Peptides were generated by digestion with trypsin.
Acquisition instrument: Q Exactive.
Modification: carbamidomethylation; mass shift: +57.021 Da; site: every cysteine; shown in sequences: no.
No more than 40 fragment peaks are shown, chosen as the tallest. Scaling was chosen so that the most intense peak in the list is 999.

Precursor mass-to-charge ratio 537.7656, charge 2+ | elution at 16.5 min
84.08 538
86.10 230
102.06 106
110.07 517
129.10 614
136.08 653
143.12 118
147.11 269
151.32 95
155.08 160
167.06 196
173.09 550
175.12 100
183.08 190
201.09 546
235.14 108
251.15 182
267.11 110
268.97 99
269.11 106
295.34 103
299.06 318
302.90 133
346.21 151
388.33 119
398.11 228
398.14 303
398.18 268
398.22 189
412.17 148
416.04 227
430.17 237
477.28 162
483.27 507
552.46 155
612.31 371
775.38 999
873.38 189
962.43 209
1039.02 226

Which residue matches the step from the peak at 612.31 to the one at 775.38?
The residue mass of tyrosine (Y) is 163.06, which matches the gap of 163.07.

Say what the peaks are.
y6 = 775.38; imm. Y = 136.08; y1-H2O = 129.10; a2 = 173.09; b2 = 201.09; imm. K-NH3 = 84.08; imm. H = 110.07; y4 = 483.27; y5 = 612.31; y1 = 147.11; internal YEH = 430.17; b2-H2O = 183.08; y3 = 346.21; internal YEH-H2O = 412.17; internal EH = 267.11; a1 = 102.06

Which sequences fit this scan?
EAVYEHAQK
Assignment confidence: 0.99

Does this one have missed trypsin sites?
None.

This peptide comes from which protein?
Phospholipid-binding domain protein (FUT82_12620, A0A0B7GWB4, Treponema phagedenis), residues 76 to 84.